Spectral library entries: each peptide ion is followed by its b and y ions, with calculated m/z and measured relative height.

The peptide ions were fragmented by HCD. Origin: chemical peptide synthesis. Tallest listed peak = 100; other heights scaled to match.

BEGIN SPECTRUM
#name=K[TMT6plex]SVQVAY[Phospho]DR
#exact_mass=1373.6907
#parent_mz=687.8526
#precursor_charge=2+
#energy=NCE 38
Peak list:
175.119, 100 y1+
290.146, 8 y2+
336.716, 8 b4++
386.250, 9 b5++
445.297, 16 b2+
533.176, 7 y3+
544.366, 19 b3+
604.213, 15 y4+
672.424, 35 b4+
703.281, 10 y5+
771.493, 22 b5+
842.530, 19 b6+
930.408, 6 y7+
1017.440, 8 y8+
1085.559, 5 b7+
1200.586, 34 b8+
END SPECTRUM

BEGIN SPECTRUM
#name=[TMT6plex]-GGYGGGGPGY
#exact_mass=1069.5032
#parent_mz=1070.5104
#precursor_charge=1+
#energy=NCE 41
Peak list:
182.081, 2 y1+
239.103, 5 y2+
287.192, 53 b1+
336.155, 32 y3+
344.213, 100 b2+
393.177, 5 y4+
507.276, 51 b3+
564.298, 55 b4+
621.319, 56 b5+
678.341, 50 b6+
735.362, 25 b7+
832.415, 1 b8+
889.437, 2 b9+
END SPECTRUM

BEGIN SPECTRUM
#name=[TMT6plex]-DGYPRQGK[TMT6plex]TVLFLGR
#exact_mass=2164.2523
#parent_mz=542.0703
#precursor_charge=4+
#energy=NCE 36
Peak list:
175.119, 30 y1+
232.140, 6 y2+
345.197, 20 b1+
402.219, 20 b2+
409.722, 19 b5++
454.263, 2 b8+++
473.751, 3 b6++
487.945, 9 b9+++
492.293, 16 y4+
520.968, 18 b10+++
534.333, 11 y12+++
558.663, 40 b11+++
565.282, 55 b3+
581.879, 4 y8++
588.688, 1 y13+++
605.377, 23 y5+
607.686, 100 b12+++
610.390, 28 y9++
645.380, 17 b13+++
664.387, 34 b14+++
674.419, 28 y10++
704.445, 7 y6+
780.949, 1 b10++
805.493, 6 y7+
837.491, 4 b11++
911.038, 3 y14++
END SPECTRUM

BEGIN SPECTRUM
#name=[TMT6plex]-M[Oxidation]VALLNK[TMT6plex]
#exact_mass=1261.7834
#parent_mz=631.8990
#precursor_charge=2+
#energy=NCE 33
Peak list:
376.276, 62 y1+
377.206, 75 b1+
476.274, 25 b2+
490.319, 100 y2+
547.311, 38 b3+
603.403, 100 y3+
660.395, 38 b4+
716.487, 62 y4+
773.479, 25 b5+
787.524, 100 y5+
886.592, 75 y6+
END SPECTRUM

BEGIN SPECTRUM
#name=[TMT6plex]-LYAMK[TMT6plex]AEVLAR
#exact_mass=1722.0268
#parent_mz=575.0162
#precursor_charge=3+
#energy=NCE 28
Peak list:
175.119, 100 y1+
246.156, 5 y2+
343.254, 42 b1+
359.240, 3 y3+
458.309, 35 y4+
506.318, 11 b2+
508.327, 9 y7++
533.330, 24 b5++
568.849, 11 b6++
577.355, 4 b3+
587.351, 4 y5+
609.366, 15 y9++
633.370, 72 b7++
658.388, 4 y6+
682.904, 36 b8++
690.897, 39 y10++
708.395, 2 b4+
739.446, 44 b9++
774.965, 55 b10++
END SPECTRUM

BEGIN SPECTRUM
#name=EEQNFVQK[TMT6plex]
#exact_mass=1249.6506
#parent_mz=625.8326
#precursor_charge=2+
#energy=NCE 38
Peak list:
259.092, 5 b2+
376.276, 71 y1+
387.151, 4 b3+
501.194, 5 b4+
504.334, 100 y2+
603.403, 67 y3+
648.262, 3 b5+
750.471, 26 y4+
864.514, 12 y5+
END SPECTRUM

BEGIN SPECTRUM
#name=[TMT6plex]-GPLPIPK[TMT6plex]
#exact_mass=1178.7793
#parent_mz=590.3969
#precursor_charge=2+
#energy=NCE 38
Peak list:
287.192, 19 b1+
376.276, 5 y1+
384.244, 4 b2+
473.328, 100 y2+
497.328, 36 b3+
586.413, 4 y3+
594.381, 5 b4+
683.465, 27 y4+
707.465, 22 b5+
796.549, 1 y5+
893.602, 4 y6+
END SPECTRUM

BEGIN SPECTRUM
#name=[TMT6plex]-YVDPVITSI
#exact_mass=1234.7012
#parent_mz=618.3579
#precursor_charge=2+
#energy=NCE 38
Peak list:
132.102, 9 y1+
219.134, 26 y2+
320.182, 4 y3+
393.234, 13 b1+
492.302, 14 b2+
607.329, 100 b3+
704.382, 42 b4+
803.450, 88 b5+
916.534, 12 b6+
1017.582, 2 b7+
END SPECTRUM

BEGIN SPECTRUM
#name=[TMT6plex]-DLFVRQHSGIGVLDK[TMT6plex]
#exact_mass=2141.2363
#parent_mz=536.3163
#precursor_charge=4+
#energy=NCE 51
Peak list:
345.197, 33 b1+
375.884, 2 b7+++
376.276, 100 y1+
404.894, 3 b8+++
423.902, 3 b9+++
430.763, 19 b5++
458.281, 19 b2+
491.303, 55 y2+
494.793, 12 b6++
562.328, 3 y13+++
563.322, 11 b7++
604.387, 25 y3+
605.350, 20 b3+
606.838, 6 b8++
635.349, 20 b9++
691.891, 2 b10++
704.418, 8 b4+
720.401, 4 b11++
760.477, 3 y5+
860.519, 2 b5+
END SPECTRUM